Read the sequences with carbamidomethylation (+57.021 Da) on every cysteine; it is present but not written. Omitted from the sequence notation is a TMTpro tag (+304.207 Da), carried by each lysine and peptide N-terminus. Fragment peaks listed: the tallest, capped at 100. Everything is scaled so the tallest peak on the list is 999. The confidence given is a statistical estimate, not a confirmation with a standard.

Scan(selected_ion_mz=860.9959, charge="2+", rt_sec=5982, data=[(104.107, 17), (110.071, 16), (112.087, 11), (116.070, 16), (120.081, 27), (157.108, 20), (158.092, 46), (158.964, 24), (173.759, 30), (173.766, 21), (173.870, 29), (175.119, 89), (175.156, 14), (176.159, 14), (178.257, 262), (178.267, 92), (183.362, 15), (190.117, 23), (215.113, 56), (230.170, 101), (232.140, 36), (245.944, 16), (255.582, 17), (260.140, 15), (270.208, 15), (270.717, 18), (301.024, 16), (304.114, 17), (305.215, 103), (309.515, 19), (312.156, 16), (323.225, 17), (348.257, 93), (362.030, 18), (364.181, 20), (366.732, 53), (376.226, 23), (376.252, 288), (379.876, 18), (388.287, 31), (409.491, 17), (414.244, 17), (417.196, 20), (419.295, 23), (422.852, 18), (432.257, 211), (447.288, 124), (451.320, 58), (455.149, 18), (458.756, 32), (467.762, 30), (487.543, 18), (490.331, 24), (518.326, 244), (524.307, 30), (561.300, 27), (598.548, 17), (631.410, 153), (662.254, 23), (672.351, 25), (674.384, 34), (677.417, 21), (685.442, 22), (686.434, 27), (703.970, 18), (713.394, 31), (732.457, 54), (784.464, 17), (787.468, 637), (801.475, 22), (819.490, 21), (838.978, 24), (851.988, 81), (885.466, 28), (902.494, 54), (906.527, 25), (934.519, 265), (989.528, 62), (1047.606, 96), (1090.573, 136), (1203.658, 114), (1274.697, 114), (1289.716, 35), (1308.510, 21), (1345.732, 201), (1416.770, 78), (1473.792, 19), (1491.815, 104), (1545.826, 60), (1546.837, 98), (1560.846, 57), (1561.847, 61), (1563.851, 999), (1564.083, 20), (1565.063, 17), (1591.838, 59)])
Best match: AAAITSDLLESLGR (0.99)
Chemical formula: C68[13C]7H130N18[15N]2O25
Theoretical neutral mass: 1719.9692 Da
Mass error: +4.7 ppm
Share of listed intensity explained: 54%
Cleavages seen: 12 of 13
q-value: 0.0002
Organism: Mus musculus
Neutral mass: 1719.977 Da
Order not shown by the fragments: S11-L12
Fragment matches: imm R-NH3 at 112.09, y1-H2O at 157.11, y1-NH3 at 158.09, y1 at 175.12, y2-NH3 at 215.11, y2 at 232.14, TSD internal at 304.11, cleaved tag at 305.22, a1 at 348.26, b1 at 376.25, y4-H2O at 414.24, ITSD internal at 417.20, a2 at 419.30, y4 at 432.26, b2 at 447.29, a3 at 490.33, b3 at 518.33, y5 at 561.30, b4 at 631.41, y6 at 674.38, b5 at 732.46, y7 at 787.47, b6-H2O at 801.48, b6 at 819.49, precursor-H2O++ at 851.99, y8-NH3 at 885.47, y8 at 902.49, a7 at 906.53, b7 at 934.52, y9 at 989.53, b8 at 1047.61, y10 at 1090.57, y11 at 1203.66, y12 at 1274.70, b10 at 1289.72, y13 at 1345.73

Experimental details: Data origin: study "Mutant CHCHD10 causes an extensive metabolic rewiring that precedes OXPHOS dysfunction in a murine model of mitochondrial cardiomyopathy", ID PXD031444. In terms of species, the sample is from Mus musculus. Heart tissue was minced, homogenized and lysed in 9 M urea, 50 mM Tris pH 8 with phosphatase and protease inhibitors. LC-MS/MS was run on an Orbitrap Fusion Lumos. Recorded for this sample: material: heart. Proteolysis: trypsin. Setup: Orbitrap Fusion Lumos, HCD.